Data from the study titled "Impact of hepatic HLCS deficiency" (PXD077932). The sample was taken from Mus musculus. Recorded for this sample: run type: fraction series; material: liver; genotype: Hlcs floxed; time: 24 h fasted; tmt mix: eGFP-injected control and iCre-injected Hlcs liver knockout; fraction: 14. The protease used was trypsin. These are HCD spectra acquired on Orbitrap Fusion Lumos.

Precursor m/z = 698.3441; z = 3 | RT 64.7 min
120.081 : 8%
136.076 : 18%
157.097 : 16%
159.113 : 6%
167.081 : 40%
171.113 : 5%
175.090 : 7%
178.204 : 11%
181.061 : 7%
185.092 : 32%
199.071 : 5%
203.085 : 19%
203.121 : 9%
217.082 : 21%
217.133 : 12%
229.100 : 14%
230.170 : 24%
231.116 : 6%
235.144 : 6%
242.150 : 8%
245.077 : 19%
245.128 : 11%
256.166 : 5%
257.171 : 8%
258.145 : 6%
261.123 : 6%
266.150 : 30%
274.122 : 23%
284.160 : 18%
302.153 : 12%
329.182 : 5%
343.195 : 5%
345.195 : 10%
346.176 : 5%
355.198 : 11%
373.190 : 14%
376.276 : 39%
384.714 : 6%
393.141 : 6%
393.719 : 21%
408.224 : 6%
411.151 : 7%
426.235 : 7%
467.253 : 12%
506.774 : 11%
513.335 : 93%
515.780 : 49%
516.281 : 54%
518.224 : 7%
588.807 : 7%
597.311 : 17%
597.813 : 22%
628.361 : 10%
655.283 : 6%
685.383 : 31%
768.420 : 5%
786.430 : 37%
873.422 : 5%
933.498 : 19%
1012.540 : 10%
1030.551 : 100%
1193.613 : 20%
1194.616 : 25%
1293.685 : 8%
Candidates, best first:
#1 DEPSVAAMVYPFTGDHK[+229.1629] - 99%
Formula: C91[13C]4H142N21[15N]O29S
Monoisotopic mass: 2092.0138 Da
Error: -1.6 ppm
Matched intensity: 91%
Bonds covered: 9 of 16
Protein: ATP-citrate synthase (Acly, Q91V92)
Residues: 512-528
Precursor neutral mass: 2092.010 Da
Order not shown by the fragments: D1-E2, P3-V9
Labelled peaks: 120.081 (immonium F) | 136.076 (immonium Y) | 157.097 (int. PS-28) | 167.081 (int. PS-18) | 171.113 (int. VA) | 175.090 (int. AM-28) | 185.092 (int. PS) | 203.085 (int. AM) | 203.121 (int. MV-28) | 217.082 (a2) | 217.133 (int. PF-28) | 230.170 (tag ion) | 231.116 (int. MV) | 242.150 (int. VAA) | 245.077 (b2) | 245.128 (int. PF) | 257.171 (y2^2) | 258.145 (int. SVA) | 261.123 (int. YP) | 266.150 (int. PSV-18) | 274.122 (int. AAM) | 284.160 (int. PSV) | 302.153 (int. AMV) | 329.182 (int. SVAA) | 343.195 (y4^2) | 346.176 (int. PFT) | 355.198 (int. PSVA) | 373.190 (int. VAAM) | 376.276 (y1) | 384.714 (y5-18^2) | 393.719 (y5^2) | 411.151 (b4-18) | 426.235 (int. PSVAA) | 467.253 (y6^2) | 506.774 (y7-18^2) | 513.335 (y2) | 515.780 (y7^2) | 516.281 (y7^2 iso1) | 518.224 (int. PFTGD) | 597.311 (y8^2) | 597.813 (y8^2 iso1) | 628.361 (y3) | 655.283 (int. PFTGDH) | 685.383 (y4) | 768.420 (y5-18) | 786.430 (y5) | 933.498 (y6) | 1012.540 (y7-18) | 1030.551 (y7) | 1193.613 (y8) | 1194.616 (y8 iso1)